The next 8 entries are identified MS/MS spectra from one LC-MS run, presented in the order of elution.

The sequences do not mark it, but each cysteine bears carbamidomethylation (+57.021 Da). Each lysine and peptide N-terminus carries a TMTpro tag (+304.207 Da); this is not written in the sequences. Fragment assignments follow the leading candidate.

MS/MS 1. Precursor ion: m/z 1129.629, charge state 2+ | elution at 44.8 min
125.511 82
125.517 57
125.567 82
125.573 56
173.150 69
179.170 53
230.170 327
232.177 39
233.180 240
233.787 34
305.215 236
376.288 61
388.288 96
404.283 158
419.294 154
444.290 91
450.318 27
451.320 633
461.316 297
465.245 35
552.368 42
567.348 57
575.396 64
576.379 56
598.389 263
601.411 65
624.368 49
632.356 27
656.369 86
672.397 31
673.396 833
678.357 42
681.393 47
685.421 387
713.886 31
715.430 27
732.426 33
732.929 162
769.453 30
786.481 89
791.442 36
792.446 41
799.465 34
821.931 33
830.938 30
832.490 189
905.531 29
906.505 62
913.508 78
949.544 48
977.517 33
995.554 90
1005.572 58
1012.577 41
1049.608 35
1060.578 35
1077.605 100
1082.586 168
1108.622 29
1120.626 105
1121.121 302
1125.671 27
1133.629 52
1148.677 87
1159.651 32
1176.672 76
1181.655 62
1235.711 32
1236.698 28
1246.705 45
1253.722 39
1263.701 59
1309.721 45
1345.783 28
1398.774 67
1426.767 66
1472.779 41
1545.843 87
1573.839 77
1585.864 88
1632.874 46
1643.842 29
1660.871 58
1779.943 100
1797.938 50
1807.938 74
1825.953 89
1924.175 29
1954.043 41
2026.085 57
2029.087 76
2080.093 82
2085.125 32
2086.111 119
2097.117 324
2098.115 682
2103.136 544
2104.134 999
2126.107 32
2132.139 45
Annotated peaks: y1 = 451.320 | y2 = 598.389 | y3 = 685.421 | y4 = 832.490 | y5 = 995.554 | y6 = 1082.586 | y7 = 1181.655 | y8 = 1309.721 | y9 = 1472.779 | y10 = 1585.864 | y12 = 1797.938 | b1 = 461.316 | b3 = 673.396 | b4 = 786.481 | b5 = 949.544 | b6 = 1077.605 | b7 = 1176.672 | b8 = 1263.701 | b8^2 = 632.356 | b9 = 1426.767 | b9^2 = 713.886 | b10 = 1573.839 | b11 = 1660.871 | b11^2 = 830.938 | b12 = 1807.938 | y12-H2O = 1779.943 | b3-NH3 = 656.369 | b4-NH3 = 769.453 | b6-NH3 = 1060.578 | b7-NH3 = 1159.651 | b11-NH3 = 1643.842 | b11-H2O^2 = 821.931 | a6 = 1049.608 | a7 = 1148.677 | a8 = 1235.711 | a9 = 1398.774 | a10 = 1545.843 | a11 = 1632.874 | precursor-H2O^2 = 1120.626 | precursor-NH3^2 = 1121.121 | intact tag = 305.215
Ranked matches:
1. RPDIYQVSYFSFK [near certain, 99%]
Theoretical neutral mass: 2257.2392 Da; Explained intensity: 46%

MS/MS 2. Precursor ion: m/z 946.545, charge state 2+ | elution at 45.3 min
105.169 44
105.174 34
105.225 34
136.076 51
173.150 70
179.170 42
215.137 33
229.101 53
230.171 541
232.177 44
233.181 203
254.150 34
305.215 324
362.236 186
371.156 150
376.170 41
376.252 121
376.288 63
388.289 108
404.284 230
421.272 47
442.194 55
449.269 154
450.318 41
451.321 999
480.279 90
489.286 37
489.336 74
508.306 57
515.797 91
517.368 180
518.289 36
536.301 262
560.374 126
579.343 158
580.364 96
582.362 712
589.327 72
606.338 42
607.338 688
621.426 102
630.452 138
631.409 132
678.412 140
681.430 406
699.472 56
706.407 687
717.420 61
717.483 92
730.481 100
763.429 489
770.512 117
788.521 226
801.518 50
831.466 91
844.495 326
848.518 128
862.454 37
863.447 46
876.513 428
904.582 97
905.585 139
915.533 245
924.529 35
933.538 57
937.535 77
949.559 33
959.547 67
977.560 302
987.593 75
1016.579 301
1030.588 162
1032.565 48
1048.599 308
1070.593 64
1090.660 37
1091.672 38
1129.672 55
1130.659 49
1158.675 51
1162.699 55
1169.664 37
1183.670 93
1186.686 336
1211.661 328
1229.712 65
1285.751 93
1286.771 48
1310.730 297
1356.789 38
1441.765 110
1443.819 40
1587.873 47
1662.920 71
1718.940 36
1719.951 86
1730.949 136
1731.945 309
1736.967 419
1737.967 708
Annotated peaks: y1 = 451.321 | y2 = 582.362 | y3 = 681.430 | y4 = 844.495 | y5 = 915.533 | y6 = 1016.579 | y7 = 1129.672 | y8 = 1186.686 | y9 = 1285.751 | y10 = 1356.789 | y11 = 1443.819 | b1 = 362.236 | b2 = 449.269 | b3 = 536.301 | b4 = 607.338 | b5 = 706.407 | b6 = 763.429 | b7 = 876.513 | b8 = 977.560 | b9 = 1048.599 | b10 = 1211.661 | b11 = 1310.730 | b12 = 1441.765 | y8-NH3 = 1169.664 | b3-H2O = 518.289 | b4-H2O = 589.327 | b8-H2O = 959.547 | b9-H2O = 1030.588 | a2 = 421.272 | a3 = 508.306 | a4 = 579.343 | a5 = 678.412 | a7 = 848.518 | a10 = 1183.670 | precursor-H2O^2 = 937.535 | internal LT = 215.137 | imm(Y) = 136.076 | intact tag = 305.215
Ranked matches:
1. GSSAVGLTAYVMK [near certain, 99%]
Theoretical neutral mass: 1891.0734 Da; Explained intensity: 58%

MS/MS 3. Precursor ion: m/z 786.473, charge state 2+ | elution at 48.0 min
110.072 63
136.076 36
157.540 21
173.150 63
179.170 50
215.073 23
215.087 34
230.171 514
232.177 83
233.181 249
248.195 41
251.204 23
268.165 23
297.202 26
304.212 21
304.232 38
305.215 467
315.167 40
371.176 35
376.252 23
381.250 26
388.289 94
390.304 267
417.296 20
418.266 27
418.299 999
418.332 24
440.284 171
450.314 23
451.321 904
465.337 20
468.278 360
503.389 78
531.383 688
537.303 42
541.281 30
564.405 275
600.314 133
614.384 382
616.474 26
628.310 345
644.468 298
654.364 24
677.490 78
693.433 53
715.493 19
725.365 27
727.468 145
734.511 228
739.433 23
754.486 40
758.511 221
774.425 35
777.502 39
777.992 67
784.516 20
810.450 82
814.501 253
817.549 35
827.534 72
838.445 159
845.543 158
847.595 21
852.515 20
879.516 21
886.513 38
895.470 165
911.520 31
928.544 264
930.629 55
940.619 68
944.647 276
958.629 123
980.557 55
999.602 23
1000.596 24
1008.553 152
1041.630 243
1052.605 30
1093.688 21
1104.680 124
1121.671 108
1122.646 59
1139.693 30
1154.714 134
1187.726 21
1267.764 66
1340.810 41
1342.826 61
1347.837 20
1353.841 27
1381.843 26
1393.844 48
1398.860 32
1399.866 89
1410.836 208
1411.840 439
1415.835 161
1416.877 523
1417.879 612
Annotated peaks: y1 = 451.321 | y2 = 564.405 | y3 = 677.490 | y4 = 734.511 | y5 = 847.595 | y6 = 944.647 | y7 = 1104.680 | b1 = 468.278 | b2 = 628.310 | b3 = 725.365 | b4 = 838.445 | b5 = 895.470 | b6 = 1008.553 | a1 = 440.284 | a2 = 600.314 | a4 = 810.450 | a6 = 980.557 | internal PLG = 268.165 | internal CPL = 371.176 | internal PLGL = 381.250 | imm(Y) = 136.076 | intact tag = 305.215
Ranked matches:
1. YCPLGLLK [very likely, 90%]
Theoretical neutral mass: 1570.9402 Da; Explained intensity: 31%

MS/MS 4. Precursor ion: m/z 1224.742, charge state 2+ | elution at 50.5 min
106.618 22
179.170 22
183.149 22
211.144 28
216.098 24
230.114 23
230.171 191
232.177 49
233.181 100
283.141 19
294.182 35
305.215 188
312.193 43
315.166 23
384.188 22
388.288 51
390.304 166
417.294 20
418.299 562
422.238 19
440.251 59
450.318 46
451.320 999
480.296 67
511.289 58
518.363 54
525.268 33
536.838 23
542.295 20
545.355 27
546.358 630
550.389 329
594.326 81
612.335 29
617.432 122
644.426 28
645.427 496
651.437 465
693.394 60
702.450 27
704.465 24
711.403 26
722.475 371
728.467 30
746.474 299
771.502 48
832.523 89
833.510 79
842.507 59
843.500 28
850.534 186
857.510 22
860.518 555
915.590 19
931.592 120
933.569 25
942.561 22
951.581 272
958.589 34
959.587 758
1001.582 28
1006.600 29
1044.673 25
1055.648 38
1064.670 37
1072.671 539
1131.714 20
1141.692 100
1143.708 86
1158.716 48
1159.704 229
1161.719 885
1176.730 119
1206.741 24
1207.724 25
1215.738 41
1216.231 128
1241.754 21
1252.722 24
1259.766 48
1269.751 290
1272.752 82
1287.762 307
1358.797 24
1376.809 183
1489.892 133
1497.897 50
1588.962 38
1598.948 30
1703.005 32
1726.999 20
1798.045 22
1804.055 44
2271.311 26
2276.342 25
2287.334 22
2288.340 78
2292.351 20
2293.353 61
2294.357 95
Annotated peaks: y1 = 451.320 | y2 = 550.389 | y3 = 651.437 | y4 = 722.475 | y5 = 850.534 | y6 = 951.581 | y7 = 1064.670 | y8 = 1161.719 | y10 = 1376.809 | y11 = 1489.892 | y12 = 1588.962 | y13 = 1703.005 | y14 = 1804.055 | b1 = 418.299 | b2 = 546.358 | b3 = 645.427 | b4 = 746.474 | b5 = 860.518 | b6 = 959.587 | b7 = 1072.671 | b8 = 1159.704 | b9 = 1287.762 | b11 = 1497.897 | b12 = 1598.948 | b13 = 1726.999 | b14 = 1798.045 | y4-H2O = 704.465 | y5-H2O = 832.523 | y5-NH3 = 833.510 | y6-H2O = 933.569 | y8-H2O = 1143.708 | y9-NH3 = 1272.752 | y10-H2O = 1358.797 | b4-H2O = 728.467 | b5-H2O = 842.507 | b6-NH3 = 942.561 | b7-NH3 = 1055.648 | b8-H2O = 1141.692 | b9-H2O = 1269.751 | a1 = 390.304 | a2 = 518.363 | a3 = 617.432 | a6 = 931.592 | a7 = 1044.673 | a8 = 1131.714 | a9 = 1259.766 | precursor-H2O^2 = 1215.738 | precursor-NH3^2 = 1216.231 | internal PL-CO = 183.149 | internal PL = 211.144 | internal TN = 216.098 | internal TQ = 230.114 | internal PLT-H2O = 294.182 | internal PLT = 312.193 | internal VTN = 315.166 | internal QPLT = 440.251 | internal PLTQA = 511.289 | internal PLTQAT = 612.335 | intact tag = 305.215
Ranked matches:
1. LQVTNVLSQPLTQATVK [near certain, 99%]
Theoretical neutral mass: 2447.4609 Da; Explained intensity: 86%

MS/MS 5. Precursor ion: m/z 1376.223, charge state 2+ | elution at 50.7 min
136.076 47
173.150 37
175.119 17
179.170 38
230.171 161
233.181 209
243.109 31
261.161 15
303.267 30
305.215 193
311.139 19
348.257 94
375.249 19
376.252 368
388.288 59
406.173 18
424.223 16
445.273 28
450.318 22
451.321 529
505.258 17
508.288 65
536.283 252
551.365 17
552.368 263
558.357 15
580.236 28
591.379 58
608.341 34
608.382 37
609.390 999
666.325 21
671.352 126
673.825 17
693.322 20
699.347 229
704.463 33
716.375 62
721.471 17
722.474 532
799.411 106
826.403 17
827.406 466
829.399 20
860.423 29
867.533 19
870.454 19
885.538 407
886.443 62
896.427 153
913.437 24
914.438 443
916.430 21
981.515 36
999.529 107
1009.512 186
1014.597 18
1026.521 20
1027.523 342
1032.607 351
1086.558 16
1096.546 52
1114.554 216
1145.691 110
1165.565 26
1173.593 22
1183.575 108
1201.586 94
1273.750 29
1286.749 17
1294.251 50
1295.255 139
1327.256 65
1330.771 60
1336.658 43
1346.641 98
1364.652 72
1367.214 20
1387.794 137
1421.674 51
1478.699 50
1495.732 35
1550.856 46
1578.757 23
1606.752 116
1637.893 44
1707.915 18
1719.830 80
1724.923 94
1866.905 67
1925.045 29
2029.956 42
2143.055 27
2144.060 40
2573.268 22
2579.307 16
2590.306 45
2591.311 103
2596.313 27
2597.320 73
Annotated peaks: y1 = 451.321 | y2 = 552.368 | y3 = 609.390 | y4 = 722.474 | y5 = 885.538 | y6 = 1032.607 | y7 = 1145.691 | y8 = 1273.750 | y9 = 1330.771 | y10 = 1387.794 | y11 = 1550.856 | y12 = 1637.893 | y13 = 1724.923 | y15 = 1925.045 | b1 = 376.252 | b2 = 536.283 | b3 = 699.347 | b4 = 827.406 | b5 = 914.438 | b6 = 1027.523 | b7 = 1114.554 | b8 = 1201.586 | b9 = 1364.652 | b10 = 1421.674 | b11 = 1478.699 | b12 = 1606.752 | b13 = 1719.830 | b14 = 1866.905 | b15 = 2029.956 | b16 = 2143.055 | y3-H2O = 591.379 | y4-H2O = 704.463 | y5-H2O = 867.533 | y6-H2O = 1014.597 | b5-H2O = 896.427 | b6-H2O = 1009.512 | b7-H2O = 1096.546 | b8-H2O = 1183.575 | b9-H2O = 1346.641 | a1 = 348.257 | a2 = 508.288 | a3 = 671.352 | a4 = 799.411 | a5 = 886.443 | a6 = 999.529 | a7 = 1086.558 | a8 = 1173.593 | a9 = 1336.658 | a12 = 1578.757 | precursor-H2O^2 = 1367.214 | internal GGQ = 243.109 | internal IF = 261.161 | internal FY = 311.139 | internal YGGQ = 406.173 | internal IFY = 424.223 | imm(Y) = 136.076 | intact tag = 305.215 | b16 isotope = 2144.060
Ranked matches:
1. ACYQSISSYGGQIFYLGTK [near certain, 99%]
Theoretical neutral mass: 2750.4235 Da; Explained intensity: 83%

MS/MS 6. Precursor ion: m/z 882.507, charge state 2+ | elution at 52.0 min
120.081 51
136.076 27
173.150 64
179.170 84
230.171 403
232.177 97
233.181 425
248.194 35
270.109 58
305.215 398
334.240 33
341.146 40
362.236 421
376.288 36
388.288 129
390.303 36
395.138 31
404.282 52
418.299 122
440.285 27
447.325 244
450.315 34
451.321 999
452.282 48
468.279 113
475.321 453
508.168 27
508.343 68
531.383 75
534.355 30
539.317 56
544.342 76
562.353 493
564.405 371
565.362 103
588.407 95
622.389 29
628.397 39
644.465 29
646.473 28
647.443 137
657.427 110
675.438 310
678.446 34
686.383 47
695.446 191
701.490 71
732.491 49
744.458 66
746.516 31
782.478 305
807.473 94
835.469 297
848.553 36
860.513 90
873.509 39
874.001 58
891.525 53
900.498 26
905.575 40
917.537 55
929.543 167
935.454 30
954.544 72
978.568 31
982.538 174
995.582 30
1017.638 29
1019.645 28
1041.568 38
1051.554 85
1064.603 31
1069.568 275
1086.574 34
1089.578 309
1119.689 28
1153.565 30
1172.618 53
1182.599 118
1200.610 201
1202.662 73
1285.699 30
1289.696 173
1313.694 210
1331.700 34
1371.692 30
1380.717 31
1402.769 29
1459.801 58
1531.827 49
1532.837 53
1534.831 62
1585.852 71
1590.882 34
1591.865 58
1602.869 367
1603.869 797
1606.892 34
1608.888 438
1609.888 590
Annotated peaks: y1 = 451.321 | y2 = 564.405 | y3 = 695.446 | y4 = 782.478 | y5 = 929.543 | y6 = 1089.578 | y7 = 1202.662 | y8 = 1289.696 | y9 = 1402.769 | b1 = 362.236 | b2 = 475.321 | b3 = 562.353 | b4 = 675.438 | b5 = 835.469 | b6 = 982.538 | b7 = 1069.568 | b8 = 1200.610 | b9 = 1313.694 | b3-H2O = 544.342 | b4-H2O = 657.427 | b7-H2O = 1051.554 | b8-H2O = 1182.599 | a1 = 334.240 | a2 = 447.325 | a3 = 534.355 | a4 = 647.443 | a5 = 807.473 | a6 = 954.544 | a7 = 1041.568 | a8 = 1172.618 | a9 = 1285.699 | precursor-H2O^2 = 873.509 | precursor-NH3^2 = 874.001 | internal CFS = 395.138 | imm(F) = 120.081 | intact tag = 305.215
Ranked matches:
1. GISICFSMLK [near certain, 99%]
Theoretical neutral mass: 1762.9971 Da; Explained intensity: 55%

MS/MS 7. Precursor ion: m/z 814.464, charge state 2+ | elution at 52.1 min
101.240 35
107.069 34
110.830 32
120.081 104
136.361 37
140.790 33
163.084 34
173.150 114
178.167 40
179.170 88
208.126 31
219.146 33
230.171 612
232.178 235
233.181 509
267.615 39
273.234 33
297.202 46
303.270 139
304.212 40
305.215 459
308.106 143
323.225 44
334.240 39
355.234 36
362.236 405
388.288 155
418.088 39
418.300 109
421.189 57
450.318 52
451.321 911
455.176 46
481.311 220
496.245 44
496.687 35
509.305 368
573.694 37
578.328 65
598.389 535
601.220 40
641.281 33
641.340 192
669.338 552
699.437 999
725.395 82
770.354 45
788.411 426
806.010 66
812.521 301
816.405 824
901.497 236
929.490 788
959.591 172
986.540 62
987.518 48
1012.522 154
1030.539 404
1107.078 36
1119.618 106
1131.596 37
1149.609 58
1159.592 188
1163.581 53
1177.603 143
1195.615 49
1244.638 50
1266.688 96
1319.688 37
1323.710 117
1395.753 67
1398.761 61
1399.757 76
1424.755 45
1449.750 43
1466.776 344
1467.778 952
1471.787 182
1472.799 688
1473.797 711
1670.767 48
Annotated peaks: y1 = 451.321 | y2 = 598.389 | y3 = 699.437 | y4 = 812.521 | y5 = 959.591 | y6 = 1119.618 | y7 = 1266.688 | b1 = 362.236 | b2 = 509.305 | b3 = 669.338 | b4 = 816.405 | b5 = 929.490 | b6 = 1030.539 | b7 = 1177.603 | b6-H2O = 1012.522 | b7-H2O = 1159.592 | a1 = 334.240 | a2 = 481.311 | a3 = 641.340 | a4 = 788.411 | a5 = 901.497 | a7 = 1149.609 | internal FC = 308.106 | internal CFI = 421.189 | internal FCF = 455.176 | imm(F) = 120.081 | intact tag = 305.215
Ranked matches:
1. GFCFITFK [near certain, 99%]
Theoretical neutral mass: 1626.9089 Da; Explained intensity: 57%

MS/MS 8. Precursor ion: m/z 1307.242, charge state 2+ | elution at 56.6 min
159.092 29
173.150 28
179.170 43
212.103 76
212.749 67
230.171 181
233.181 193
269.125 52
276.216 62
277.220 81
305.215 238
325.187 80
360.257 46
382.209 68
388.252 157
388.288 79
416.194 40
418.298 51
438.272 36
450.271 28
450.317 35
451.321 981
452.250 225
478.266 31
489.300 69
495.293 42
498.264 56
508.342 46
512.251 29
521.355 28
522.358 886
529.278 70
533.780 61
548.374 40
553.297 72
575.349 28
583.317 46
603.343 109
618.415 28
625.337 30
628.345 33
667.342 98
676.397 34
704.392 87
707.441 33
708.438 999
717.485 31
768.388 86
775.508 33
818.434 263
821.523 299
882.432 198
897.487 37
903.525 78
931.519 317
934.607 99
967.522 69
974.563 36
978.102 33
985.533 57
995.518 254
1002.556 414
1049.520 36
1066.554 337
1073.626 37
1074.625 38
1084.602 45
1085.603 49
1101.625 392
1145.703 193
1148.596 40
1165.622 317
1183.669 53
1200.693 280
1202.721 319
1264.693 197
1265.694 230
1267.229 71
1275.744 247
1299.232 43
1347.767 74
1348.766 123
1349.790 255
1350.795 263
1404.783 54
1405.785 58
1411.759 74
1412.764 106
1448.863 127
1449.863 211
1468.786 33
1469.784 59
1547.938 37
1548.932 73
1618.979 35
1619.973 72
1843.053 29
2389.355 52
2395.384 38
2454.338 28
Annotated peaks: y1 = 451.321 | y2 = 522.358 | y3 = 708.438 | y4 = 821.523 | y5 = 934.607 | y7 = 1145.703 | y8 = 1202.721 | y9 = 1349.790 | y10 = 1448.863 | y11 = 1547.938 | y12 = 1618.979 | b1 = 452.250 | b2 = 553.297 | b3 = 667.342 | b4 = 768.388 | b5 = 882.432 | b6 = 995.518 | b7 = 1066.554 | b8 = 1165.622 | b9 = 1264.693 | b10 = 1411.759 | b11 = 1468.786 | b2-CH4SO = 489.300 | b3-CH4SO = 603.343 | b4-CH4SO = 704.392 | b5-CH4SO = 818.434 | b6-CH4SO = 931.519 | b7-CH4SO = 1002.556 | b7-NH3 = 1049.520 | b8-CH4SO = 1101.625 | b8-NH3 = 1148.596 | b9-CH4SO = 1200.693 | b10-CH4SO = 1347.767 | b11-CH4SO = 1404.783 | a6 = 967.522 | internal PN = 212.103 | internal GPN = 269.125 | internal PNL = 325.187 | internal GPNL = 382.209 | internal FGPN = 416.194 | internal PNLL = 438.272 | imm(W) = 159.092 | intact tag = 305.215 | b9 isotope = 1265.694 | y9 isotope = 1350.795 | b11-CH4SO isotope = 1405.785 | b10 isotope = 1412.764 | y10 isotope = 1449.863
Ranked matches:
1. M[Oxidation]TNTNLAVVFGPNLLWAK [near certain, 99%]
Theoretical neutral mass: 2612.4646 Da; Explained intensity: 76%

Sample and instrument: The material is from Homo sapiens. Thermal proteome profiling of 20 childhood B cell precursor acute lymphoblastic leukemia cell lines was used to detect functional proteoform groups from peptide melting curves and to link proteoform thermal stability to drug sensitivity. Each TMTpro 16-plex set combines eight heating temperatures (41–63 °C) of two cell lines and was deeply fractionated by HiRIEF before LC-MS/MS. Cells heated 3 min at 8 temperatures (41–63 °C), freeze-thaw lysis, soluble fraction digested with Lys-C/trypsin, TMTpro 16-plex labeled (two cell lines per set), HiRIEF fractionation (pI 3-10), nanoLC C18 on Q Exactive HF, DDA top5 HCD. Recorded for this sample: material: cells; health: childhood B cell precursor acute lymphoblastic leukemia; extract: soluble protein after heat treatment; fraction: 56. The protein sample was treated with trypsin for digestion. Run on Q Exactive HF, fragmented with HCD.